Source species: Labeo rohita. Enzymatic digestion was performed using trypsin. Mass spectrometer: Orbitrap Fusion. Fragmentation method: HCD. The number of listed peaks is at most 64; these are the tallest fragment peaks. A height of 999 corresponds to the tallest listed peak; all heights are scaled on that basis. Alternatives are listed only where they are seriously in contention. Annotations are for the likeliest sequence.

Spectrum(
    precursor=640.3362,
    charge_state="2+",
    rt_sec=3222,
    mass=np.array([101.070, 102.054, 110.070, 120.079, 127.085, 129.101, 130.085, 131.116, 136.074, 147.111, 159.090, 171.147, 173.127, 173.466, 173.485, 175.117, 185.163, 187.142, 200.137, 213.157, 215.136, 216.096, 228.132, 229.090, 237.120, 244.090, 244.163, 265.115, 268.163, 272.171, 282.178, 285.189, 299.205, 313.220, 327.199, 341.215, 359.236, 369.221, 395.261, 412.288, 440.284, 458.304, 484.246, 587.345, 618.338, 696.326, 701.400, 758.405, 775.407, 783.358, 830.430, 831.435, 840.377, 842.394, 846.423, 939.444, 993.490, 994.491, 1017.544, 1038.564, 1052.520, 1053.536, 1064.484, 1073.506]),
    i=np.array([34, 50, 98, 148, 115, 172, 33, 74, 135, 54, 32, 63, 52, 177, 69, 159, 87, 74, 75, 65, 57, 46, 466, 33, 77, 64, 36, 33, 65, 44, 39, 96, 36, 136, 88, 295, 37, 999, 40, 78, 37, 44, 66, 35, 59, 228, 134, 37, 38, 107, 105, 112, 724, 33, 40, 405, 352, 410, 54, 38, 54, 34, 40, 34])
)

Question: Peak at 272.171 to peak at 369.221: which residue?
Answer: gap=97.050; residue=proline (P); residue mass=97.053

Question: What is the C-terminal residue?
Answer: Arginine [R].

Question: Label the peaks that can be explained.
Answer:
175.12  y_1 +R
272.17  y_2 +P
369.22  y_3 +P
484.25  y_4 +D
696.33  y_6 +PD
783.36  y_7 +S
840.38  y_8 +G
939.44  y_9 +V
1052.52  y_10 +L
228.13  b_3 +GGL
341.22  b_4 +L
440.28  b_5 +V
200.14  a_3
313.22  a_4
412.29  a_5
185.16  int(LV-CO)
213.16  int(LV)

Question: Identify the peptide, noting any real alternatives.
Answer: GGLLVGSPDDPPR, near certain, 99%